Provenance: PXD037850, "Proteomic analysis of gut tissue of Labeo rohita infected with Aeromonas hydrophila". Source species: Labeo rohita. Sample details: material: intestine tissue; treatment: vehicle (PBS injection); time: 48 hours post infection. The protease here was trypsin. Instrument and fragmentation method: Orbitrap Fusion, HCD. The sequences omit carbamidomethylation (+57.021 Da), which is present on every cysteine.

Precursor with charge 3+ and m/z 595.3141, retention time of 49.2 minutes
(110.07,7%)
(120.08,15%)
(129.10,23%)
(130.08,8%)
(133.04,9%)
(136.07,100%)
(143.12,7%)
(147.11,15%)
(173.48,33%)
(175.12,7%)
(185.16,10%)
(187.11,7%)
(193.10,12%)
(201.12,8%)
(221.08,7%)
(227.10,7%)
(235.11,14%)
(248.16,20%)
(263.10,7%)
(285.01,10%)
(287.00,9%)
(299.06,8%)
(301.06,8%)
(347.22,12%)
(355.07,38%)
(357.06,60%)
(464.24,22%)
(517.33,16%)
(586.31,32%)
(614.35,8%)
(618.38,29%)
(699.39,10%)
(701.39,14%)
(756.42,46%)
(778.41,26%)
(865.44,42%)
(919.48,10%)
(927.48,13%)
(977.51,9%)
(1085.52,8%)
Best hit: KQVTELGYSCTGLVTK - 99%
Formula: C77H130N20O26S | Monoisotopic mass: 1782.9186 Da | Precursor error: +1.1 ppm | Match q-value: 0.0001
Interpreted peaks: b2-H2O^2+ at 120.08 | y1-H2O at 129.10 | y1-NH3 at 130.08 | immonium C(cam) at 133.04 | immonium Y at 136.07 | y1 at 147.11 | internal-VT at 201.12 | y2 at 248.16 | y3 at 347.22 | y5 at 517.33 | b5 at 586.31 | y6 at 618.38 | b6 at 699.39 | b7 at 756.42 | y7 at 778.41 | y8 at 865.44 | b8 at 919.48 | y10 at 1085.52